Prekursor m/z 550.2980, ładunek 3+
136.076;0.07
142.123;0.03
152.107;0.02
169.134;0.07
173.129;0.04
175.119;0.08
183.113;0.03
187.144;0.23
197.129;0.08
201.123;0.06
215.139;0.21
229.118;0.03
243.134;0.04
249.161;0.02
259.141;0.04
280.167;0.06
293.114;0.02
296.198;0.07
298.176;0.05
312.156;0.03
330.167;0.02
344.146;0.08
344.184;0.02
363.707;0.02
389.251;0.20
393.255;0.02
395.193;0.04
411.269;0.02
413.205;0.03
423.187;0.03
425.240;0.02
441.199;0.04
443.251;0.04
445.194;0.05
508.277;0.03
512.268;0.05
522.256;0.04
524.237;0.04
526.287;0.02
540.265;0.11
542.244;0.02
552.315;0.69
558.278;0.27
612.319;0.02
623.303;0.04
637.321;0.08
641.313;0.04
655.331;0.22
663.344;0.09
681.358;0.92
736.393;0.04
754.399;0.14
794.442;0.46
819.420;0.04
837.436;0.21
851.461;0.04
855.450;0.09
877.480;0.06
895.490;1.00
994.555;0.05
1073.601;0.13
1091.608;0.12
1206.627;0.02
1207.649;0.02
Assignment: LTVEDPVTLEYITR, high, 95% or LTVEDPVTIEYITR, very low, 5%
Mass alone cannot separate the I and L versions.
Modifications: none
Molecular formula: C74H121N17O25
Monoisotopic mass: 1647.8720 Da
Precursor mass error: +0.1 ppm
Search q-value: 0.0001
Measured neutral mass: 1647.872 Da
Residues whose order the peaks leave open: L1-T2, V3-E4, I12-T13
Assignments (top candidate): immonium Y 136.076 | internal TV-CO 173.129 | y1 175.119 | internal TV-H2O 183.113 | a2 187.144 | b2-H2O 197.129 | internal TV 201.123 | b2 215.139 | internal VE 229.118 | internal LE 243.134 | y2-NH3 259.141 | internal PVT-H2O 280.167 | internal EY 293.114 | b3-H2O 296.198 | internal PVT 298.176 | internal DPV 312.156 | internal TVE 330.167 | internal VED 344.146 | internal TLE 344.184 | y3 389.251 | internal DPVT 413.205 | b4-H2O 425.240 | internal VEDP 441.199 | b4 443.251 | internal TVED 445.194 | b5-H2O 540.265 | y4 552.315 | b5 558.278 | b6-H2O 637.321 | b6 655.331 | y5-H2O 663.344 | y5 681.358 | b7-H2O 736.393 | b7 754.399 | y6 794.442 | b8-H2O 837.436 | b8 855.450 | y7-H2O 877.480 | y7 895.490 | y8 994.555 | y9-H2O 1073.601 | y9 1091.608 | y10 1206.627

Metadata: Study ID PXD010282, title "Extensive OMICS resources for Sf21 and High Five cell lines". Species in the dataset: Spodoptera frugiperda and Trichoplusia ni. Sample conditions: strain: High Five; material: cells; extract: tryptic peptides, high pH reversed-phase prefractionated; method: MaxQuant Andromeda peak list, HCD FTMS. The peptides come from proteins digested with trypsin. Fragment m/z values are singly charged equivalents where a charge could be assigned, and as recorded otherwise.